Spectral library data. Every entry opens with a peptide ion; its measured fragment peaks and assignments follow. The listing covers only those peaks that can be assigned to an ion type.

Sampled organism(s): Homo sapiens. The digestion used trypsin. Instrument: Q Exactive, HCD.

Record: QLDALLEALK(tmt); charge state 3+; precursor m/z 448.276
157.134	8	internal AL-CO
185.128	4	internal AL
187.071	5	internal DA
214.155	4	a(2)
215.139	1	internal LE-CO
224.140	2	b(2)-H2O
225.124	6	b(2)-NH3
229.118	4	internal LD
230.170	15	tag ion
242.150	8	b(2)
243.134	5	internal LE
245.184	1	y(2)++
298.213	1	internal ALL
300.156	16	internal LDA
314.171	1	internal LEA
339.166	12	b(3)-H2O
340.150	16	b(3)-NH3
357.176	8	b(3)
359.249	3	y(1)-NH3
376.276	100	y(1)
410.203	15	b(4)-H2O
411.187	13	b(4)-NH3
413.240	4	internal LDAL
428.214	11	b(4)
489.359	40	y(2)
513.303	4	a(5)
523.288	7	b(5)-H2O
524.268	5	b(5)-NH3
541.297	5	b(5)
560.397	26	y(3)
671.429	7	y(4)-H2O
689.440	8	y(4)
Certainty: almost certain

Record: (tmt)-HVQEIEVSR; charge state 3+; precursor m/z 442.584
158.092	12	y(1)-NH3
175.119	30	y(1)
184.118	10	b(1)++
215.139	7	internal EI-CO
230.170	100	tag ion
243.134	7	internal EI
245.124	14	y(2)-NH3
262.151	12	y(2)
297.682	18	b(3)++
339.235	19	a(1)
344.193	3	y(3)-NH3
353.689	3	b(4)-NH3++
361.219	23	y(3)
362.203	7	b(4)++
367.229	92	b(1)
421.722	6	y(7)-H2O++
438.302	8	a(2)
466.298	31	b(2)
472.251	9	y(4)-H2O
483.268	11	b(6)++
490.262	34	y(4)
594.355	10	b(3)
603.347	22	y(5)
695.401	3	a(4)
714.373	3	y(6)-H2O
723.398	12	b(4)
732.391	15	y(6)
843.418	9	y(7)-NH3
Certainty: almost certain